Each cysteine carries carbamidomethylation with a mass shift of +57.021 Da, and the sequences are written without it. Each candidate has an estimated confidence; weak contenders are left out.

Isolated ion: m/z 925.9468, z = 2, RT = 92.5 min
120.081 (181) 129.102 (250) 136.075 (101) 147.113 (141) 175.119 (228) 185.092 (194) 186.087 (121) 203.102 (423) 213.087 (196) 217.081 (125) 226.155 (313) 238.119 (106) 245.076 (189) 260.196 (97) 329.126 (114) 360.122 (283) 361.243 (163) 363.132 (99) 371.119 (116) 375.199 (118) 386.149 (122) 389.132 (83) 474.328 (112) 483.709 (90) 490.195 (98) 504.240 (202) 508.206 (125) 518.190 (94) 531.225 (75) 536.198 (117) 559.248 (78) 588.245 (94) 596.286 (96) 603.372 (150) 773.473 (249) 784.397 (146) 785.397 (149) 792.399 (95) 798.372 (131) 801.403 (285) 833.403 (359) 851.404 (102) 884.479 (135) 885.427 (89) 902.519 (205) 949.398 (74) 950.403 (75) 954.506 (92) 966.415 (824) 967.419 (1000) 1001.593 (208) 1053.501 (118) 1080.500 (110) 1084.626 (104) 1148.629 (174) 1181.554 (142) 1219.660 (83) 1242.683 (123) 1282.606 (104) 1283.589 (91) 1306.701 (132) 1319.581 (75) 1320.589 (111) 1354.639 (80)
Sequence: ANPDM(+15.99)ASM(+15.99)VEGIELTLK [98%]
Mods: oxidation on M5 and oxidation on M8
Theoretical neutral mass: 1849.8802 Da
Precursor error: -0.6 ppm
Matched intensity: 26%
Backbone bonds with an ion: 11 of 16
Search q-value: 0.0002
Measured neutral mass: 1849.879 Da
Matched peaks: [(129.102, "y1-H2O"), (147.113, "y1"), (186.087, "b2"), (260.196, "y2"), (361.243, "y3"), (474.328, "y4"), (603.372, "y5"), (773.473, "y7"), (801.403, "y15-CH4SO 2+"), (833.403, "y15 2+"), (902.519, "y8"), (1001.593, "y9"), (1084.626, "y10-CH4SO"), (1148.629, "y10"), (1306.701, "y12")]

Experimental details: Protease for the digest: trypsin. Precursors were fragmented using HCD; instrument: Q Exactive.